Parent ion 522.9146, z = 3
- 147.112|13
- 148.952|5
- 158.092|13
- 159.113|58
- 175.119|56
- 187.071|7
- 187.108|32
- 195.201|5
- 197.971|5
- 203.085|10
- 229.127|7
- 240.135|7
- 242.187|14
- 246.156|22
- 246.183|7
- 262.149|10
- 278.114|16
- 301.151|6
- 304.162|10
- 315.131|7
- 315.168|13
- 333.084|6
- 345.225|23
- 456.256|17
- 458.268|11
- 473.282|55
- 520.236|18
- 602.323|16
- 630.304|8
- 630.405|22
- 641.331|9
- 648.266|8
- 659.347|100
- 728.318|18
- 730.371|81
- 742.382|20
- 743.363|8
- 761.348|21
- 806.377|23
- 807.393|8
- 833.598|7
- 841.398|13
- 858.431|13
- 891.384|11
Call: LKEGDSMM[Oxidation]GEQVAR (99%)
PTMs: oxidation on M8 | Molecular formula: C62H107N19O24S2 | Calculated mass: 1565.7178 Da | Error: +2.7 ppm | Matched intensity: 50% | Bond coverage: 9 of 13 | From protein: Prostaglandin reductase 1 (Ptgr1, P97584) | Taxon: Rattus norvegicus | Residues whose order the peaks leave open: L1-K2, E3-S6
Assigned peaks: y6 659.347 | y1 175.119 | y4 473.282 | y3 345.225 | y7 806.377 | y2 246.156 | b7 761.348 | y7-CH4SO 742.382 | y4-NH3 456.256 | y5 602.323 | b2 242.187 | y1-NH3 158.092 | y6-H2O 641.331 | b6 630.304 | y2-NH3 229.127 | internal EG 187.071 | internal GEQ 315.131
Another precursor seems to contribute: SVQPISEER, 2+, precursor 522.77. Ions: b2 187.108 | y2 304.162 | b3 315.168 | y4 520.236 | y6 730.371 | y7 858.431

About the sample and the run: Sample origin: Rattus norvegicus. Sample conditions: strain: Sprague-Dawley; material: liver; treatment: disulfiram; dose: 100 mg/kg body weight; medium: standard diet; time: 12 weeks. Cleavage enzyme: trypsin. Mass spectrometer: Q Exactive. Fragmentation method: HCD.